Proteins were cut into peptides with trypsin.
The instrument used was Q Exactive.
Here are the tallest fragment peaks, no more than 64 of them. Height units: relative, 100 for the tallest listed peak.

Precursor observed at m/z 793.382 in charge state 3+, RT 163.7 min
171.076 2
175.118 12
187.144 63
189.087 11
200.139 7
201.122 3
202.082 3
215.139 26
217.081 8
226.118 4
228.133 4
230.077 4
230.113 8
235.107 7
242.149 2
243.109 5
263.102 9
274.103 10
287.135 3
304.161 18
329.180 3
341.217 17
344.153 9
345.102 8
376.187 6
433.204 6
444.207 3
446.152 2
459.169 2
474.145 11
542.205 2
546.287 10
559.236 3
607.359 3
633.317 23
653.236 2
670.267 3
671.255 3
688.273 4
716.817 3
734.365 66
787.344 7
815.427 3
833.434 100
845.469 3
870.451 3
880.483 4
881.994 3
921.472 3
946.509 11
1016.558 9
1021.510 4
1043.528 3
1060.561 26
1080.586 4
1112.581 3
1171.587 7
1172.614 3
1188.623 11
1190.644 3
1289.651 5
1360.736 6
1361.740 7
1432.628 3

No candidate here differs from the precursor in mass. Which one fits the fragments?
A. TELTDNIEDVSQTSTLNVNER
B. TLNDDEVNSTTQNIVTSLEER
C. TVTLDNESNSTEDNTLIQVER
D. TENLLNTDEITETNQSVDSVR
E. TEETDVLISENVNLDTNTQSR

TLNDDEVNSTTQNIVTSLEER, labeled B. Ion types: b and y; matched: 2 for A, 18 for B, 3 for C, 1 for D and 1 for E.

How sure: confident
Peaks accounted for: internal-ST-H2O 171.076; y1 175.118; a2 187.144; internal-ST 189.087; internal-LN-CO 200.139; internal-VT 201.122; internal-NS 202.082; b2 215.139; internal-LN 228.133; internal-ND 230.077; internal-TQ 230.113; internal-QN 243.109; y2-NH3 287.135; y2 304.161; b3 329.180; internal-TQN 344.153; internal-NDD 345.102; y3 433.204; b4 444.207; internal-DDEV 459.169; internal-NDDE 474.145; b5-NH3 542.205; y4 546.287; b5 559.236; y5 633.317; b6-H2O 670.267; b6-NH3 671.255; b6 688.273; y6 734.365; b7 787.344; y7-H2O 815.427; y7 833.434; y8 946.509; y9-NH3 1043.528; y9 1060.561; y10-NH3 1171.587; y10 1188.623; y11 1289.651; b13 1432.628